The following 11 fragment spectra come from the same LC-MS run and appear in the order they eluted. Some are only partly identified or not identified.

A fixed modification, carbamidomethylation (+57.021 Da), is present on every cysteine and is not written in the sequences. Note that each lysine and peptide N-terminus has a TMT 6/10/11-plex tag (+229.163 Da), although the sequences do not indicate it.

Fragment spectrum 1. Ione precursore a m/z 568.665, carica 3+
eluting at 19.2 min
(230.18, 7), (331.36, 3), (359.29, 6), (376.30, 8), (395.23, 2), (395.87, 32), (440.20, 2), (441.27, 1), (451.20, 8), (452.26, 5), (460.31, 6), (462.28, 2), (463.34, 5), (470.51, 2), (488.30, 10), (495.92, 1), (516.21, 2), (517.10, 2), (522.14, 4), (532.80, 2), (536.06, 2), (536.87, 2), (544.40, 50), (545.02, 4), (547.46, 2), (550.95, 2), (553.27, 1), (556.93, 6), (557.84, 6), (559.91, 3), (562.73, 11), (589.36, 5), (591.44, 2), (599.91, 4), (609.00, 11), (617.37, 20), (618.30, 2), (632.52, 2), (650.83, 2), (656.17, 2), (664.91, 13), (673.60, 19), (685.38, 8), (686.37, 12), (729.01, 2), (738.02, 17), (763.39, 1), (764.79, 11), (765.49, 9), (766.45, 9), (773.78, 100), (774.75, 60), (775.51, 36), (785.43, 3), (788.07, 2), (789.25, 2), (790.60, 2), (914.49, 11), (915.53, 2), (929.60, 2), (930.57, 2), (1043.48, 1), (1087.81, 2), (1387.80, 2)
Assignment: EEEPAEGKK
Match confidence: very strong
Assignments: 544.40 is y6 2+, 395.87 is y3 2+, 617.37 is b3, 673.60 is y8 2+, 686.37 is a4, 562.73 is prec-H2O 3+, 609.00 is y7 2+, 914.49 is b6, 488.30 is b2, 451.20 is y4-H2O 2+, 376.30 is y1, 359.29 is b1, 589.36 is a3, 599.91 is y7-H2O 2+, 785.43 is b5, 331.36 is a1, 790.60 is y3, 618.30 is b3 iso1, 915.53 is b6 iso1, 1087.81 is y6

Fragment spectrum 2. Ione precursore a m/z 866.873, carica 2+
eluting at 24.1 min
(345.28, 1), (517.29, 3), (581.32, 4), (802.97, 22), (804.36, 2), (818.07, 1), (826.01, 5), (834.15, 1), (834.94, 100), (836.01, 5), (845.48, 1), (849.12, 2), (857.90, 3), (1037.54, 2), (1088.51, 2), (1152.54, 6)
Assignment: DLSM(ox)SEEDQM(ox)MR
Match confidence: weak
Not ruled out: DLSM(ox)SEEDQMM(ox)R [weak]
Assignments under the best match: 1152.54 is b8, 581.32 is y4, 517.29 is a3, 857.90 is prec-H2O 2+, 1037.54 is b7, 345.28 is b1

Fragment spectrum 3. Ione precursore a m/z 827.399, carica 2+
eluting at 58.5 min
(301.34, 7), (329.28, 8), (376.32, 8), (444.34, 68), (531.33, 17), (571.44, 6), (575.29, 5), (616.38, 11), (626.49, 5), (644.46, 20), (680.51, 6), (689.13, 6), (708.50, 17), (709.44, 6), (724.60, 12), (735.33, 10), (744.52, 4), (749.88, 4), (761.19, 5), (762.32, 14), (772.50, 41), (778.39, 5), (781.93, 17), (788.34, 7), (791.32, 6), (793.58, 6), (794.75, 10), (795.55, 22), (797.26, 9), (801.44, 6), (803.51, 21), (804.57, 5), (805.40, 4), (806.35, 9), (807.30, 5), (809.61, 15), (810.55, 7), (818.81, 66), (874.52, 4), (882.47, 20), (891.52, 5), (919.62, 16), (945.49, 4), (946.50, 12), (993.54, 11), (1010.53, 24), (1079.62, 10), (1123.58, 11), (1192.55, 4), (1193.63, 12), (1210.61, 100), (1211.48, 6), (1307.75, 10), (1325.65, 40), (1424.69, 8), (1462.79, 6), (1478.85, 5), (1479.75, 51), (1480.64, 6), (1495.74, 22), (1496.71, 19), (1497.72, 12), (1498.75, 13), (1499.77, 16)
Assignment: VDSIQFCNNGDR
Match confidence: very strong
Assignments: 1210.61 is y10, 444.34 is b2, 818.81 is prec-H2O 2+, 1479.75 is b11, 772.50 is b5, 1325.65 is y11, 1010.53 is y8, 644.46 is b4, 882.47 is y7, 531.33 is b3, 919.62 is b6, 1193.63 is b8, 993.54 is y8-NH3, 616.38 is a4, 1123.58 is y9, 735.33 is y6, 1079.62 is b7, 1307.75 is b9, 329.28 is b1, 301.34 is a1, 1480.64 is b11 iso1, 1211.48 is y10 iso1, 1462.79 is b11-NH3, 575.29 is y5, 626.49 is b4-H2O, 891.52 is a6, 1192.55 is y10-H2O, 744.52 is a5

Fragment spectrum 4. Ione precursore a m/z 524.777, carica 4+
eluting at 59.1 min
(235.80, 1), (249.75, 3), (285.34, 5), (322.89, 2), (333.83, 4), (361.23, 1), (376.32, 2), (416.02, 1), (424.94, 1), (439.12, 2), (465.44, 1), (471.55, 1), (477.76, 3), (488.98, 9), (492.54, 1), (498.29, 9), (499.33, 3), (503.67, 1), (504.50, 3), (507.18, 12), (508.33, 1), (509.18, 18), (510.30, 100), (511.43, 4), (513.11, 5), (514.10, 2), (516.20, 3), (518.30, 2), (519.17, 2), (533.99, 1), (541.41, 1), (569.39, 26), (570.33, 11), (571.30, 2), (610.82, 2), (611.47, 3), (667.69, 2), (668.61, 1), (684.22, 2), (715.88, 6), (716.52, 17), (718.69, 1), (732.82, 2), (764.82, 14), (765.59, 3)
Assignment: MHAPPINM(ox)ESVHMK
Match confidence: strong
Assignments: 510.30 is y11 3+, 569.39 is b3 or b8 2+, 764.82 is y11 2+, 507.18 is y2, 498.29 is b2, 715.88 is y10 2+, 285.34 is b3 2+, 333.83 is b4 2+, 499.33 is b2 iso1, 249.75 is b2 2+, 376.32 is y1, 667.69 is y9 2+, 322.89 is y3 2+, 610.82 is y8 2+, 508.33 is y2 iso1

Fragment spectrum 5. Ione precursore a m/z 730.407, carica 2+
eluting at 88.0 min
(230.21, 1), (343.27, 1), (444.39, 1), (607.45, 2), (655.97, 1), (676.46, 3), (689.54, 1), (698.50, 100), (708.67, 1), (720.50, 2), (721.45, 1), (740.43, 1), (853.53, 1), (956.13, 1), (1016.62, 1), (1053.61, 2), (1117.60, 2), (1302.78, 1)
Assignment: LTYLGCM(ox)K
Match confidence: strong
Assignments: 1117.60 is y7, 720.50 is b4, 607.45 is b3, 444.39 is b2

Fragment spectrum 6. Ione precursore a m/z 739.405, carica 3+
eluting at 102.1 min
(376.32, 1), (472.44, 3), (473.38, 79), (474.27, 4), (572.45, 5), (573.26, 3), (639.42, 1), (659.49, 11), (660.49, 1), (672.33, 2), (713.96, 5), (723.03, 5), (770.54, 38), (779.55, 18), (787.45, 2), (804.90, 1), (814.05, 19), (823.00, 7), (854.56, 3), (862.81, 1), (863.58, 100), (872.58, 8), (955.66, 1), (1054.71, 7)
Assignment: VEQNSPAVCETISVPK
Match confidence: strong
Assignments: 863.58 is b14-H2O 2+, 473.38 is y2, 770.54 is b12-H2O 2+ or b5-NH3, 814.05 is b13-H2O 2+, 779.55 is b12 2+, 659.49 is y4, 872.58 is b14 2+, 1054.71 is b8, 823.00 is b13 2+, 723.03 is b11 2+, 572.45 is y3, 713.96 is b11-H2O 2+, 474.27 is y2 iso1, 787.45 is b5, 376.32 is y1, 660.49 is y4 iso1

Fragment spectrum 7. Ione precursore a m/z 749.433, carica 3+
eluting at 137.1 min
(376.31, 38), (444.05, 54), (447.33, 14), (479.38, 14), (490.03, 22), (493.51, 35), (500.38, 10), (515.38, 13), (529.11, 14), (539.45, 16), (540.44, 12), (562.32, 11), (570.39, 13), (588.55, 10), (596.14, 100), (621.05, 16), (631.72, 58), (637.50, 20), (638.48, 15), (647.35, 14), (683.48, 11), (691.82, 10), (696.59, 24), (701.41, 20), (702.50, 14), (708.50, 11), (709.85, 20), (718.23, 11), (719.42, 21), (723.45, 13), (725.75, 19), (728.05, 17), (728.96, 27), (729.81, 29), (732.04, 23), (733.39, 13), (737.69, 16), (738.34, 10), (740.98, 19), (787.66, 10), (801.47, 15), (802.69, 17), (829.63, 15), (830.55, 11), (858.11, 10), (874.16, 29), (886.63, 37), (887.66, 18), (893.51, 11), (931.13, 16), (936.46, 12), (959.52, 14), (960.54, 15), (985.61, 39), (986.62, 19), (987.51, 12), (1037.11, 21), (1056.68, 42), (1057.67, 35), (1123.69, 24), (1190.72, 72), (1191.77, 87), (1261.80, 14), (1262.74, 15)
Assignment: ALSSIQGVAPDGANVHLIVR
Match confidence: very strong
Assignments: 596.14 is y11 2+, 1190.72 is y11, 631.72 is y12 2+, 444.05 is b7 2+, 1056.68 is b9, 985.61 is b8, 886.63 is b7, 1057.67 is b9 iso1, 493.51 is b8 2+, 874.16 is b16 2+, 490.03 is y9 2+, 701.41 is b5, 637.50 is y5, 986.62 is b8 iso1, 887.66 is b7 iso1, 829.63 is b6, 1261.80 is y12, 570.39 is b4-H2O, 683.48 is b5-H2O, 588.55 is b4, 500.38 is y4

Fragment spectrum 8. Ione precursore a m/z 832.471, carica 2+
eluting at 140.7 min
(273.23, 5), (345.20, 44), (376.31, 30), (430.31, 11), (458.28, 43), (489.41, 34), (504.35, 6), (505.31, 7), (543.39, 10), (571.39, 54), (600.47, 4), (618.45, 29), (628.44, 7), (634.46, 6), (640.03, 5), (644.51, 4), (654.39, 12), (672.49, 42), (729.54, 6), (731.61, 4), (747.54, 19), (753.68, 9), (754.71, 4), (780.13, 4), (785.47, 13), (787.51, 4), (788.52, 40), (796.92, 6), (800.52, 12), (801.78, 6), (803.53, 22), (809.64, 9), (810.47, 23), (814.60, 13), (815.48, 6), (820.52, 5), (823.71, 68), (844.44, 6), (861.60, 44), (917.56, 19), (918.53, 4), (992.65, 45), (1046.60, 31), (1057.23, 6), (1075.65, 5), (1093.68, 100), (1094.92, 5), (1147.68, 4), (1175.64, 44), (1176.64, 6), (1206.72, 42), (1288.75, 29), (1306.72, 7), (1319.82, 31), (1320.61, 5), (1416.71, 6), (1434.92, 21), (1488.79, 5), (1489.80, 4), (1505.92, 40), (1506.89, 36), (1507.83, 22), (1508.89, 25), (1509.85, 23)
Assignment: DLLTMNEELK
Match confidence: very strong
Assignments: 1093.68 is y7, 823.71 is prec-H2O 2+, 571.39 is b3, 992.65 is y6, 861.60 is y5, 1175.64 is b8, 345.20 is b1, 458.28 is b2, 1206.72 is y8, 672.49 is b4, 489.41 is y2, 1046.60 is b7, 1319.82 is y9, 376.31 is y1, 1288.75 is b9, 618.45 is y3, 803.53 is b5, 917.56 is b6, 747.54 is y4, 785.47 is b5-H2O, 654.39 is b4-H2O, 430.31 is a2, 543.39 is a3, 844.44 is y5-NH3, 729.54 is y4-H2O, 1176.64 is b8 iso1, 1075.65 is y7-H2O, 600.47 is y3-H2O, 918.53 is b6 iso1, 644.51 is a4, 1147.68 is a8

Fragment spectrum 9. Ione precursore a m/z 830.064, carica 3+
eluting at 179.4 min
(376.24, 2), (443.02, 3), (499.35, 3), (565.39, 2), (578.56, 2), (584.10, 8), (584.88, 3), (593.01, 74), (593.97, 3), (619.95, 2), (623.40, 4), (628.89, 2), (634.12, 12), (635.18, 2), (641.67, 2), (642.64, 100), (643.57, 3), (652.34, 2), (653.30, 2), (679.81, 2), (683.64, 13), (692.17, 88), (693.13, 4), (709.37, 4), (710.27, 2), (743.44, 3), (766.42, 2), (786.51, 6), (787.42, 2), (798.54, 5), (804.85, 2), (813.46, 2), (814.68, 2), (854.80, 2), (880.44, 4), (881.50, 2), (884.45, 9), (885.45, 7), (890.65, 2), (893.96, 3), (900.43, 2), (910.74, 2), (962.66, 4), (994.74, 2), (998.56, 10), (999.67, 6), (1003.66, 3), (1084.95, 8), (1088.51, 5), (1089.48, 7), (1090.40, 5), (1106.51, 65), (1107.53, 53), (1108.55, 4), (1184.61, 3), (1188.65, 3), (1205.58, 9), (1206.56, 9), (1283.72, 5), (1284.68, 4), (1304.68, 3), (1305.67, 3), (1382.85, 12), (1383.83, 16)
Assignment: DPSQNINWVVPEGGGGPAYNGM
Match confidence: strong
Assignments: 642.64 is b9 2+, 593.01 is b8 2+, 1106.51 is y12, 1107.53 is y12 iso1, 1382.85 is b10, 998.56 is b7, 1205.58 is y13, 884.45 is b6, 1084.95 is b19 2+, 1089.48 is y12-NH3, 999.67 is b7 iso1, 1283.72 is b9, 1088.51 is y12-H2O, 1090.40 is y12-NH3 iso1, 709.37 is y7, 880.44 is y10, 1284.68 is b9 iso1, 1304.68 is y14, 743.44 is a5, 1305.67 is y14 iso1, 1184.61 is b8, 652.34 is y6, 766.42 is y8, 710.27 is y7 iso1

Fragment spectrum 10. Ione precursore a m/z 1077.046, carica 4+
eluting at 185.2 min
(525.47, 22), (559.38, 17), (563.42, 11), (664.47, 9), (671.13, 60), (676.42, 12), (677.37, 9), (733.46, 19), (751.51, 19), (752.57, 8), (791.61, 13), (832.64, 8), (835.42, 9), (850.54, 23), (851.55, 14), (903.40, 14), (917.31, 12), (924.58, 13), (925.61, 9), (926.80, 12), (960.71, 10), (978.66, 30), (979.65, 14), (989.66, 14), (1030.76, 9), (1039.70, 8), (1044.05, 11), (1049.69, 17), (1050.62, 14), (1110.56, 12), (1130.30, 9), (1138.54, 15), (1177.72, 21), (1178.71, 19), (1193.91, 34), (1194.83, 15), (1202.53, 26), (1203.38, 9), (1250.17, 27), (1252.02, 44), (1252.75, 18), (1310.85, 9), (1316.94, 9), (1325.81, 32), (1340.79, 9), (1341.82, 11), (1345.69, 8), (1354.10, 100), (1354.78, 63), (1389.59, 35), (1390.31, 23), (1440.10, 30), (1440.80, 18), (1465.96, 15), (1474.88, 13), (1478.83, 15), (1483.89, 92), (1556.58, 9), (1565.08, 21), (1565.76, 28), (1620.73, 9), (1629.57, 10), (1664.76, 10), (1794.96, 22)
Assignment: AVYTSVQAQYSTAGFVQQSNLLSHSVQAADHLDSISPR
Match confidence: very strong
Assignments: 1354.10 is y25 2+, 671.13 is b10 2+, 1252.02 is y23 2+, 1389.59 is y26 2+, 978.66 is b7, 1202.53 is y22 2+, 850.54 is b6, 1565.08 is y29 2+, 1177.72 is b9, 1178.71 is b9 iso1, 733.46 is b5-H2O, 751.51 is b5, 559.38 is y5, 1049.69 is b8, 1478.83 is y14-NH3, 1138.54 is y21 2+, 851.55 is b6 iso1, 979.65 is b7 iso1, 1050.62 is b8 iso1, 924.58 is y8, 926.80 is y26 3+, 917.31 is y17 2+, 1110.56 is y10, 563.42 is b3, 1664.76 is y31 2+, 664.47 is b4, 925.61 is y8 iso1, 1340.79 is b10, 1030.76 is y19 2+, 752.57 is b5 iso1, 832.64 is b6-H2O, 1039.70 is y9

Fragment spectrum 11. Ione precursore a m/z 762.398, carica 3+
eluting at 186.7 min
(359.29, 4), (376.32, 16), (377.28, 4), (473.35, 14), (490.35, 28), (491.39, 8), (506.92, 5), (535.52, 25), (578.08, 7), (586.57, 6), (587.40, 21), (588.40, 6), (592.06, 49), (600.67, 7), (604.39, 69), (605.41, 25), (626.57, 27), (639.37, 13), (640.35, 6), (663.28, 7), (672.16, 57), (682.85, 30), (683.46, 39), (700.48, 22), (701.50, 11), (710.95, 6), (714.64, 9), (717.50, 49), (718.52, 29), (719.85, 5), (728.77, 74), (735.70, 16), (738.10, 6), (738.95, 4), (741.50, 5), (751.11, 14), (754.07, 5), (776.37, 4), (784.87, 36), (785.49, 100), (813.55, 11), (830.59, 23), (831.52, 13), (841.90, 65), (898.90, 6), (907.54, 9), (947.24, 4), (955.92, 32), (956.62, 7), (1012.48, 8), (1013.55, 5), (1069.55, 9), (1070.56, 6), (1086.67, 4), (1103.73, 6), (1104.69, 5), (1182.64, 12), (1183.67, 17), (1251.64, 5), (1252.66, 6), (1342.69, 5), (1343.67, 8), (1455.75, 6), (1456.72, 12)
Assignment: MDYPEM(ox)GLCIIINNK
Match confidence: strong
Not ruled out: M(ox)DYPEMGLCIIINNK [very weak]
Assignments under the best match: 728.77 is b10 2+, 604.39 is y3, 841.90 is b12 2+, 672.16 is b9 2+, 717.50 is y4, 592.06 is b8 2+, 784.87 is b11 2+, 955.92 is b14 2+, 718.52 is y4 iso1, 490.35 is y2, 535.52 is b7 2+, 605.41 is y3 iso1, 830.59 is y5, 700.48 is y4-NH3, 587.40 is y3-NH3, 376.32 is y1, 473.35 is y2-NH3, 831.52 is y5 iso1, 639.37 is b3, 1182.64 is b8, 813.55 is y5-NH3, 701.50 is y4-NH3 iso1, 1069.55 is b7, 491.39 is y2 iso1, 1012.48 is b6, 1070.56 is b7 iso1, 710.95 is y10 2+, 640.35 is b3 iso1, 588.40 is y3-NH3 iso1, 1455.75 is b10, 1103.73 is y7, 1342.69 is b9, 1013.55 is b6 iso1, 1104.69 is y7 iso1, 1086.67 is y7-NH3, 377.28 is y1 iso1

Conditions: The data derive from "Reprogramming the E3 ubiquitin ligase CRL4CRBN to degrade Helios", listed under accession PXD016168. The sample was prepared from Homo sapiens. Recorded for this sample: run type: fraction series; strain: Jurkat; material: cells; health: T-cell acute lymphoblastic leukemia cell line; time: 4 hours; tmt channels: vehicle (DMSO) x3, ALV1 1 µM, ALV2 1 µM; fraction: 14. The digesting enzyme was trypsin. Measured on Orbitrap Fusion Lumos (CID). Expect fragment mass errors of up to 0.5 m/z.